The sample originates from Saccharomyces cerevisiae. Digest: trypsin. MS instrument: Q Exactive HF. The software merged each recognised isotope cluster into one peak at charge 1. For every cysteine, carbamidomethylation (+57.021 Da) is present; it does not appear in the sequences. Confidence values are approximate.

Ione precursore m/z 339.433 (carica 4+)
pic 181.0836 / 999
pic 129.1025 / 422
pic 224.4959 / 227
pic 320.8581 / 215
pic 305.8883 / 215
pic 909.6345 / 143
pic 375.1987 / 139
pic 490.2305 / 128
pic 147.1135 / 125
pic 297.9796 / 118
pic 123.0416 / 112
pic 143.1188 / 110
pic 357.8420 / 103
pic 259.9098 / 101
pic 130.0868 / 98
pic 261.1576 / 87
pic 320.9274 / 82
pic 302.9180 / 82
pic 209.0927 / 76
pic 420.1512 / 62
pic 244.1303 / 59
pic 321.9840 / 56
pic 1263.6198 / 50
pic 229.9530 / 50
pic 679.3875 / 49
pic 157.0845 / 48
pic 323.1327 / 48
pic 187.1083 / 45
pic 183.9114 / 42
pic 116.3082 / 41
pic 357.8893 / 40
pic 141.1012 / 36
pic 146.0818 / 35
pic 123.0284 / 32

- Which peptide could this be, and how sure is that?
  KKHGIDVSDNNK
Certainty: secure, 99%

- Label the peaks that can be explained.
  129.1025: b2^2; 375.1987: y3; 490.2305: y4; 147.1135: y1; 130.0868: y1-17; 261.1576: y2; 244.1303: y2-17; 679.3875: b6

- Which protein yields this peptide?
  Endoplasmic reticulum chaperone BiP (KAR2, P16474), residues 292 to 303.